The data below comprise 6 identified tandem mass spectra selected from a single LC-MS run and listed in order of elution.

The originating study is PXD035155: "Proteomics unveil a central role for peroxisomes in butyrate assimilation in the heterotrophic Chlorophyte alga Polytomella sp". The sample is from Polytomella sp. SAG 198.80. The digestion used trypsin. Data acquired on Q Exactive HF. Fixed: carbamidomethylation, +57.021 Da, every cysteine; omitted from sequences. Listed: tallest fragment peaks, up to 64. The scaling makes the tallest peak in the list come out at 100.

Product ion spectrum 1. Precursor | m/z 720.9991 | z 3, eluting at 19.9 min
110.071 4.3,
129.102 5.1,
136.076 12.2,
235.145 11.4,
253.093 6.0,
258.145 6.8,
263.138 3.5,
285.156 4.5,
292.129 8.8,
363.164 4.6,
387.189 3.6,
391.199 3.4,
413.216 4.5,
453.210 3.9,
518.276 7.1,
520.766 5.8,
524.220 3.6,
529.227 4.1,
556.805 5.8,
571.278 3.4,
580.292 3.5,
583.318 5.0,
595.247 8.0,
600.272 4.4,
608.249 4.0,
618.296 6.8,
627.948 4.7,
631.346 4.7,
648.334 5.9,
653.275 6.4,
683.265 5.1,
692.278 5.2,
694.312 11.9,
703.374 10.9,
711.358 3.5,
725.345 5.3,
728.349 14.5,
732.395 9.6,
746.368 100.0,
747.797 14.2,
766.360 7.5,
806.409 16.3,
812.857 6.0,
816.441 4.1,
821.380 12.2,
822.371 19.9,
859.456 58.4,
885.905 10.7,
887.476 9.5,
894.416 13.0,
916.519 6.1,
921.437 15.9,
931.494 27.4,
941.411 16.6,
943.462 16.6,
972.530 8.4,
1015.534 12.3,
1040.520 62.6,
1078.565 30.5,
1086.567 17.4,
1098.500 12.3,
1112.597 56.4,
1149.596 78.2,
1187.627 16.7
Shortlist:
1) VYQEWYDHPHSAMELQK [99%]
Calculated mass: 2159.9735 Da
Matched intensity: 25%
Matched peaks: y_9 1040.520, y_15-NH3++ 941.411, y_8 943.462, y_7 806.409, y_12++ 728.349, y_13++ 821.380, imm. Y 136.076, a_2 235.145, y_14++ 885.905, y_2-NH3 258.145, PHSAME internal 653.275, y_13-NH3++ 812.857, y_5 648.334, y_9++ 520.766, y_1-H2O 129.102, imm. H 110.071, b_2 263.138, y_10-H2O++ 580.292, b_3 391.199

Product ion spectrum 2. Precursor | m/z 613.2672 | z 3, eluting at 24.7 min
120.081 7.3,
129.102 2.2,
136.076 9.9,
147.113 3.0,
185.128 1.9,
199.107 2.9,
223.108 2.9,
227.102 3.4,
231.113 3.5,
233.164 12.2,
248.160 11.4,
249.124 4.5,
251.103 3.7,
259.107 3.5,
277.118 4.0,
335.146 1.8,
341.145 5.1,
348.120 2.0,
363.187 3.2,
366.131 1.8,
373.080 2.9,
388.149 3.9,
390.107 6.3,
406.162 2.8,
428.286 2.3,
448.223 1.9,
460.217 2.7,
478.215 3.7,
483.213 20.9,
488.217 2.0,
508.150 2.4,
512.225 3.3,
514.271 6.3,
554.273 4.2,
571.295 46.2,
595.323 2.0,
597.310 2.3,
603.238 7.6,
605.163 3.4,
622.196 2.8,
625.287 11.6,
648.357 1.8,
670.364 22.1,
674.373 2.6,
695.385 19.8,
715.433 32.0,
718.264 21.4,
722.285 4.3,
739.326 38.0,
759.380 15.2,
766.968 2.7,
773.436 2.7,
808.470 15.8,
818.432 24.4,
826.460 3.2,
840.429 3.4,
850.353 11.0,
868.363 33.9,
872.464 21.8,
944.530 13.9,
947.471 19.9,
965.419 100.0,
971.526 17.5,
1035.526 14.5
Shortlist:
1) CNDYSYYIM[+15.9949]NHLTK [90%]
Calculated mass: 1836.7811 Da
Matched intensity: 22%
Matched peaks: y_7 872.464, y_6-CH4SO 695.385, y_8-CH4SO 971.526, y_7-CH4SO 808.470, y_6 759.380, y_8 1035.526, y_2 248.160, imm. Y 136.076, b_3 390.107, y_1 147.113, b_3-NH3 373.080, b_5-H2O 622.196, y_1-H2O 129.102, y_5-NH3 595.323
Likely co-fragmented peptide: FLPENFDDTK (2+, m/z 613.29): y_3 363.187, y_4 478.215, y_6 739.326, y_7 868.363, y_8 965.419

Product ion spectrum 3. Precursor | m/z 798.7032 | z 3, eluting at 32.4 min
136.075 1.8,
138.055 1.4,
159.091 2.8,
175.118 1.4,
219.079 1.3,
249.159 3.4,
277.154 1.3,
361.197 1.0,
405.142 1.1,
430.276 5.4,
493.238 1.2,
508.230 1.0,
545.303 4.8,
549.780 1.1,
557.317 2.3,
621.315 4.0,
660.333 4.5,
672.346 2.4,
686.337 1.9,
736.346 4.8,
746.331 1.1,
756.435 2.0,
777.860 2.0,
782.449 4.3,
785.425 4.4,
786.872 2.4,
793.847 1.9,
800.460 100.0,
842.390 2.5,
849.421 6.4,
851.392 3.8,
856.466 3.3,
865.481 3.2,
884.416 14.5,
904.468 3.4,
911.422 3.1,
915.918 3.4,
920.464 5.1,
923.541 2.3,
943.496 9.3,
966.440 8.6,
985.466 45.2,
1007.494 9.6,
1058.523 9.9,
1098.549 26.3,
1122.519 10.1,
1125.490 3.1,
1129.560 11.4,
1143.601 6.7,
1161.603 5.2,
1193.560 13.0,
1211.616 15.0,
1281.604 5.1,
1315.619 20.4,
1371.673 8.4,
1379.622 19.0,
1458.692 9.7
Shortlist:
1) IYWTEENSCLITSHDDGVVR [99%]
Calculated mass: 2393.0958 Da
Matched intensity: 34%
Matched peaks: y_9 985.466, y_10 1098.549, y_8 884.416, y_13 1458.692, y_17++ 966.440, y_12 1371.673, y_4 430.276, y_5 545.303, y_6 660.333, y_15++ 851.392, a_2 249.159, y_16++ 915.918, imm. W 159.091, y_15-H2O++ 842.390, y_14++ 786.872, y_14-H2O++ 777.860, y_12++ 686.337, imm. Y 136.075, y_1 175.118, b_2 277.154, y_9++ 493.238, y_10++ 549.780

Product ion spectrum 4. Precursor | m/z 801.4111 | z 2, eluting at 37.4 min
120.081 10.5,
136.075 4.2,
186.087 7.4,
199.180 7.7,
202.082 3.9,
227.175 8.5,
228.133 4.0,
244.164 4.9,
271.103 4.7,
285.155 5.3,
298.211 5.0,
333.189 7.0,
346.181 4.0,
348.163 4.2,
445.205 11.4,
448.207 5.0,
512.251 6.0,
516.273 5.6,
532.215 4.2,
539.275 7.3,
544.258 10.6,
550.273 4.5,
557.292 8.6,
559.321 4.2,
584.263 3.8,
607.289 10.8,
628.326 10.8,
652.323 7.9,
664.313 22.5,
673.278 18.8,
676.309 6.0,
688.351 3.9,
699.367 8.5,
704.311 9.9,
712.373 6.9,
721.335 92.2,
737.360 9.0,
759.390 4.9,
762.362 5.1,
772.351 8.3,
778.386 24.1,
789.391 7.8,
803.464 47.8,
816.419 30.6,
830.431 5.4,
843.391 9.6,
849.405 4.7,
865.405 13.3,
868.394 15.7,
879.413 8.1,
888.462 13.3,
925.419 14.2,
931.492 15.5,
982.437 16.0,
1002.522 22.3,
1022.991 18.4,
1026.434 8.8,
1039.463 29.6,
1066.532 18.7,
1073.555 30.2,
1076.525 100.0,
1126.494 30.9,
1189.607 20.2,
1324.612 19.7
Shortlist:
1) ANVQLPSDMLEVASK [90%]
Calculated mass: 1600.8131 Da
Matched intensity: 15%
Matched peaks: y_10 1076.525, y_11 1189.607, b_2 186.087, y_5-NH3 516.273, b_3 285.155

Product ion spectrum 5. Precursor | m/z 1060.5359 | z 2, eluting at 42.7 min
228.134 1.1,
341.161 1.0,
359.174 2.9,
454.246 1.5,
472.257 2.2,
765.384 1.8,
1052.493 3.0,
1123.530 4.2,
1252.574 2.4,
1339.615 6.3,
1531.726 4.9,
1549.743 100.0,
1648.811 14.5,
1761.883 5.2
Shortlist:
1) QVMIVPISEASAEYAQEVR [99%]
Calculated mass: 2119.0620 Da
Matched intensity: 100%
Matched peaks: y_14 1549.743, y_15 1648.811, y_12 1339.615, y_16 1761.883, y_14-H2O 1531.726, y_10 1123.530, y_9 1052.493, b_3 359.174, y_11 1252.574, b_4 472.257, y_6 765.384, b_4-H2O 454.246, b_2 228.134, b_3-H2O 341.161

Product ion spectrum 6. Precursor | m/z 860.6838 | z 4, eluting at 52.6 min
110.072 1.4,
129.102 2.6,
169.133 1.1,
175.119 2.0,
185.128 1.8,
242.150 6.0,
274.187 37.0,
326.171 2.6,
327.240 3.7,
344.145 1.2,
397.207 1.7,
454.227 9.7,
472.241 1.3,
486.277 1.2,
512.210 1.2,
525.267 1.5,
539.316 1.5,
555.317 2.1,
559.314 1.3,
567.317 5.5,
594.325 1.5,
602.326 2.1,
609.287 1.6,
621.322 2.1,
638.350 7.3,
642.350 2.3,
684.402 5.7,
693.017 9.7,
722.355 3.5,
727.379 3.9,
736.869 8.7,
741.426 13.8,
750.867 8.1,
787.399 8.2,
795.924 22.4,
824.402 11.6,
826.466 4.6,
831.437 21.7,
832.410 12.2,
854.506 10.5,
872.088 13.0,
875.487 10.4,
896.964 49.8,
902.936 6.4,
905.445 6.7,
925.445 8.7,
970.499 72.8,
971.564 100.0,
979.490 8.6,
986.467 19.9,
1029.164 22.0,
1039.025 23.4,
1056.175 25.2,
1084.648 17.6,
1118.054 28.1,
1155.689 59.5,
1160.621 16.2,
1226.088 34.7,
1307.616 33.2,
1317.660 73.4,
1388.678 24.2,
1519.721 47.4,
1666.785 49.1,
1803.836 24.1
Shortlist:
1) LAGIKDEVYSEGTHFMAPWFERPIIYDVR [99%]
Calculated mass: 3438.7071 Da
Matched intensity: 48%
Matched peaks: y_15++ 970.499, y_14++ 896.964, y_2 274.187, y_20++ 1226.088, y_21++ 1307.616, y_18++ 1118.054, b_27+++ 1056.175, y_16++ 1039.025, y_12++ 795.924, y_25+++ 1029.164, y_13++ 831.437, y_24+++ 986.467, y_21+++ 872.088, y_28++++ 832.410, b_15++ 824.402, y_7 875.487, y_16+++ 693.017, b_17++ 925.445, y_12-NH3++ 787.399, b_14++ 750.867, b_3 242.150, b_8 826.466, y_1 175.119, b_2 185.128, imm. H 110.072, KDEV internal 472.241, DEV internal 344.145